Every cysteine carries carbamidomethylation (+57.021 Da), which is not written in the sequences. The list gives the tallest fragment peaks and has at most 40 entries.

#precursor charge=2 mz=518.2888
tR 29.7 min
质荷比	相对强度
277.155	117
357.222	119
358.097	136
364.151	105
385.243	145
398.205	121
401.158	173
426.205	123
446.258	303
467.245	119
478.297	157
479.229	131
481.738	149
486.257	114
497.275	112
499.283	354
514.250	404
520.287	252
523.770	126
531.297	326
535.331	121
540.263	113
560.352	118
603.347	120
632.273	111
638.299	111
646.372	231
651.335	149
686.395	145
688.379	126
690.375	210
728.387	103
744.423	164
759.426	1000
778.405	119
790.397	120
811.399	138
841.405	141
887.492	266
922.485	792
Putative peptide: LYAEIAEVK
Conf.: 0.98
Alternatives: n/a
PTMs: none | Molecular formula: C48H78N10O15 | Bond coverage: 5 of 8 | Order not fixed by the main ion series: E4-I5, A6-E7, V8-K9
Fragment ions: y4 (446.258) | y6 (688.379) | y7 (759.426) | y8 (922.485) | b2 (277.155) | b7 (790.397) | YAE internal (364.151)

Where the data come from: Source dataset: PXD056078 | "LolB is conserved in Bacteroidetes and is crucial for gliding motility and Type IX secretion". Sample organism: Flavobacterium johnsoniae. The digestion used trypsin. The instrument used was timsTOF Pro.